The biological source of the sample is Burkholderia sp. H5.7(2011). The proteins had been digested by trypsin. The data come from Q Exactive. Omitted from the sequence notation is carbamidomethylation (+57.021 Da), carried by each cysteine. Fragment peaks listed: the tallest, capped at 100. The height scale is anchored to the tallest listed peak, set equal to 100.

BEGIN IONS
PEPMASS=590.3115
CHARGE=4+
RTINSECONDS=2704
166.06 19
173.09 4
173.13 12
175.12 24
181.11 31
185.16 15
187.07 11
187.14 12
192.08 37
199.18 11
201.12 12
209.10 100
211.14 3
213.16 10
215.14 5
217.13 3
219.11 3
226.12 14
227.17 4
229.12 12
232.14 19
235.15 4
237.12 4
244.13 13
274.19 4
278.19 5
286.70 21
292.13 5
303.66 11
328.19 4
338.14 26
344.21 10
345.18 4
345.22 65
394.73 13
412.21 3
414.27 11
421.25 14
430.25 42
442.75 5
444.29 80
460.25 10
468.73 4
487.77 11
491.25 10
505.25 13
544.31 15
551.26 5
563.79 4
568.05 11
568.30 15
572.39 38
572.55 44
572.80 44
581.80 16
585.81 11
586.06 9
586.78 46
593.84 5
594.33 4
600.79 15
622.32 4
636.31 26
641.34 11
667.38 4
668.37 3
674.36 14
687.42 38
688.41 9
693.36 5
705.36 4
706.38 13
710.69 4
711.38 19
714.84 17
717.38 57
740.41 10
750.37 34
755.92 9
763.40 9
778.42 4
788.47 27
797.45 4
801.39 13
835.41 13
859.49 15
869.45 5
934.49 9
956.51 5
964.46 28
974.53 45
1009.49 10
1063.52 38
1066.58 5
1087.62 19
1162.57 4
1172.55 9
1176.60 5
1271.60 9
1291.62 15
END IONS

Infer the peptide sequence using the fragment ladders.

Converting the precursor at m/z 590.3115 (4+) to neutral mass gives 2357.217 Da.

y series (read from the C-terminus; start 19.018, water plus a proton):
y1 175.12: +156.10 = R
y2 232.14: +57.02 = G
y3 345.22: +113.08 = L/I
y4 444.29: +99.07 = V
y5 572.39: +128.10 = K
y6 687.42: +115.03 = D
y7 788.47: +101.05 = T
y8 859.49: +71.02 = A
y9 974.53: +115.04 = D
y10 1087.62: +113.09 = L/I
Spacing between the final y ion and MH+: 1270.60 = a gap, not read here

For the b series, read from the N-terminus and start from a proton (1.007):
b2 209.10: +208.09 = possibly A + H (order not shown)
b3 338.14: +129.04 = E
b(n) 1009.49: +671.35 = a gap, not read here
b(n) 1172.55: +163.06 = Y

b 1172.55 plus y 1087.62 differs from the neutral mass plus two protons by 99.06 = V

Combined: [208.09 Da]E[671.35 Da]YVLDATDKVLGR. These steps give only the mass of each gap. L is written for L/I.

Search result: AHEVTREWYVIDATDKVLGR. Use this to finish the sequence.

208.09 = AH (calculated 208.096)
671.35 = VTREW (calculated 671.339)
Peptide mass: 2357.213 Da (calculated).

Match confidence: 0.99
Peak annotations: int. AT at 173.09 | int. VT-CO at 173.13 | y1 at 175.12 | a2 at 181.11 | int. VI-CO at 185.16 | int. DA at 187.07 | int. VT at 201.12 | b2 at 209.10 | int. VI at 213.16 | b4²⁺ at 219.11 | int. EV at 229.12 | y2 at 232.14 | int. DK at 244.13 | y5-NH3²⁺ at 278.19 | y5²⁺ at 286.70 | b3 at 338.14 | y6²⁺ at 344.21 | y3 at 345.22 | y7²⁺ at 394.73 | b7²⁺ at 412.21 | y8-H2O²⁺ at 421.25 | y8²⁺ at 430.25 | y4 at 444.29 | y9²⁺ at 487.77 | int. YVID at 491.25 | b8²⁺ at 505.25 | y10²⁺ at 544.31 | y5 at 572.39 | y19⁴⁺ at 572.55 | y19⁴⁺ isotope at 572.80 | parent-H2O⁴⁺ at 585.81 | parent-NH3⁴⁺ at 586.06 | b9²⁺ at 586.78 | y11²⁺ at 593.84 | b10²⁺ at 636.31 | y16³⁺ at 641.34 | y17³⁺ at 674.36 | y6 at 687.42 | y18³⁺ at 717.38 | b12²⁺ at 750.37 | y7 at 788.47 | y8 at 859.49 | y9-H2O at 956.51 | y9 at 974.53 | b8 at 1009.49 | y10 at 1087.62 | b9 at 1172.55